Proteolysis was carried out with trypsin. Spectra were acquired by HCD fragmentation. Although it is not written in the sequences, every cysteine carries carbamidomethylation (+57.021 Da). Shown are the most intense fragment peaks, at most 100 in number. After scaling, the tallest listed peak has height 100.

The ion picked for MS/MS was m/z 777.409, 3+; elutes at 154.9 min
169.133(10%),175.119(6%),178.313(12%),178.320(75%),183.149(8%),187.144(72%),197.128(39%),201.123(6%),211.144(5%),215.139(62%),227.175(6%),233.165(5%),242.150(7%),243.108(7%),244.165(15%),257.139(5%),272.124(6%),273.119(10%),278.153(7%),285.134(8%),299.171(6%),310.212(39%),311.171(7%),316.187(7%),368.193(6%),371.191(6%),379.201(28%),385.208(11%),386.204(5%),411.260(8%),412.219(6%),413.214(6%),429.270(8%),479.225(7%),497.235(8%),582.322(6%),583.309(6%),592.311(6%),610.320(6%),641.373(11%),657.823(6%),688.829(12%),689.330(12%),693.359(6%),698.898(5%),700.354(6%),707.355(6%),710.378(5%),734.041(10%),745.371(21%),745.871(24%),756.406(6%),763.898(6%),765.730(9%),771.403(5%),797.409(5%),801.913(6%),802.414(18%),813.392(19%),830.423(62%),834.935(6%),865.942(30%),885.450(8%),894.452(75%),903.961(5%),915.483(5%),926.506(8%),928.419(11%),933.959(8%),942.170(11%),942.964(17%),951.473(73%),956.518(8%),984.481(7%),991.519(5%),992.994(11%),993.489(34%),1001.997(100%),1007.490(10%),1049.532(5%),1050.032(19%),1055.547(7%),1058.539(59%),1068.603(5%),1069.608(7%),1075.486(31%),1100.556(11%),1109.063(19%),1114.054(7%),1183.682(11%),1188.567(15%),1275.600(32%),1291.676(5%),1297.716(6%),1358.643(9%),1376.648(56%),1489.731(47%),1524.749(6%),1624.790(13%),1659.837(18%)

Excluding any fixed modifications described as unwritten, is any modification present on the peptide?
No, none.

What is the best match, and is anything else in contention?
LTLTNGAGILTSIFDRYDTMK
Reliability: almost certain, 99%
Close rivals: nothing close

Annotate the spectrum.
a2 (187.144) | b2-H2O (197.128) | SI internal (201.123) | b2 (215.139) | IL internal (227.175) | AGI internal (242.150) | NGA internal (243.108) | TNG internal (273.119) | y2 (278.153) | GAGI internal (299.171) | b3-H2O (310.212) | TLT internal (316.187) | y3 (379.201) | LTNG internal (386.204) | b4-H2O (411.260) | b4 (429.270) | b6-H2O (582.322) | b6-NH3 (583.309) | y11^2+ (688.829) | y11^2+ M+1 (689.330) | b8-H2O (710.378) | y12^2+ (745.371) | y12^2+ M+1 (745.871) | parent-H2O^3+ (771.403) | y13^2+ (801.913) | y6 (813.392) | y14^2+ (830.423) | y15^2+ (865.942) | y16-H2O^2+ (885.450) | y16^2+ (894.452) | y7 (928.419) | y17-NH3^2+ (942.964) | y17^2+ (951.473) | y18-H2O^2+ (992.994) | y18-NH3^2+ (993.489) | y18^2+ (1001.997) | y19-H2O^2+ (1049.532) | y19-NH3^2+ (1050.032) | y19^2+ (1058.539) | y8 (1075.486) | y20-NH3^2+ (1100.556) | y20^2+ (1109.063) | y9 (1188.567) | y10 (1275.600) | y11-H2O (1358.643) | y11 (1376.648) | y12 (1489.731) | y14 (1659.837)